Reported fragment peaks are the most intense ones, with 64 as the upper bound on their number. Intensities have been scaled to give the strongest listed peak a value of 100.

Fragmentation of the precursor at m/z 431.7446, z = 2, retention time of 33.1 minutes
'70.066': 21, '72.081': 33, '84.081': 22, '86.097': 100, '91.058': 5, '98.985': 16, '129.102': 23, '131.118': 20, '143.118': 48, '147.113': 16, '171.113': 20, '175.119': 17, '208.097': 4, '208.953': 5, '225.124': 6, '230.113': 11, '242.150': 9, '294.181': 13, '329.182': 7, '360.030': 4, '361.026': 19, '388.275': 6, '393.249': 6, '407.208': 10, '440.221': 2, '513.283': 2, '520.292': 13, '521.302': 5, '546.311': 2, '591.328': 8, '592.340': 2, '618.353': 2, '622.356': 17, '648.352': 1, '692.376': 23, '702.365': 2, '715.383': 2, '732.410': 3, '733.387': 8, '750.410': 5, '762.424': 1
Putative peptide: AVTAIMTR [0.99]
Modified residues: none
Molecular formula: C36H67N11O11S
Calculated monoisotopic mass: 861.4742 Da
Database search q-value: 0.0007
Observed mass: 861.475 Da
Stretches of unproven order: A1-V2, M6-T7
Annotation:
| m/z | ion |
|---|---|
| 72.081 | imm. V |
| 86.097 | imm. L/I |
| 143.118 | a2 |
| 171.113 | b2 |
| 175.119 | y1 |
| 407.208 | y3 |
| 520.292 | y4 |
| 591.328 | y5 |
| 692.376 | y6 |

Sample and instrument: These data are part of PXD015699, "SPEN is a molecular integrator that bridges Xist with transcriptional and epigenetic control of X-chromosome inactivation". Sample: Mus musculus. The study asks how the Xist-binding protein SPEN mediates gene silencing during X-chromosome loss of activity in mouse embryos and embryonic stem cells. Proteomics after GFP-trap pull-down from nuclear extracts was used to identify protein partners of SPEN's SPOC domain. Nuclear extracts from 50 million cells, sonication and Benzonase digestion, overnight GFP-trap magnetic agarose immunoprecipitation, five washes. The peptides result from digestion with trypsin. The instrument in this experiment was Q Exactive HF-X; ions were fragmented by HCD.